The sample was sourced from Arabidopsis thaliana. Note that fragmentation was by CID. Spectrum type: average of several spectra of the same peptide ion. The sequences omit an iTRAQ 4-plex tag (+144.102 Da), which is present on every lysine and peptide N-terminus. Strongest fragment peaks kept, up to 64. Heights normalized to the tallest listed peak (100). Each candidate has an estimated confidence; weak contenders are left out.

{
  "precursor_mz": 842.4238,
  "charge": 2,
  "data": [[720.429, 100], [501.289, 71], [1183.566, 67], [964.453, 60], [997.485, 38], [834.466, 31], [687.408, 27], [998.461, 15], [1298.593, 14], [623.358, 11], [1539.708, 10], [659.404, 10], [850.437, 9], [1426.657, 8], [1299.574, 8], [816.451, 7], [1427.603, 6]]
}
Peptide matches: {"LQDWYNPGSMGK": "near certain, 99%"}
Chemical formula: C70[13C]6H114N18[15N]2O21S
Calculated monoisotopic mass: 1682.8330 Da
Matched intensity: 56%
From protein: Photosystem I chlorophyll a/b-binding protein 3-1, chloroplastic (LHCA3, Q9SY97)
Species: Arabidopsis thaliana
Stretches of unproven order: P7-K12
Marked peaks: 997.485 [y8], 1183.566 [y9], 1298.593 [y10], 1426.657 [y11], 501.289 [b3], 850.437 [b5], 964.453 [b6], 1299.574 [y10 iso1]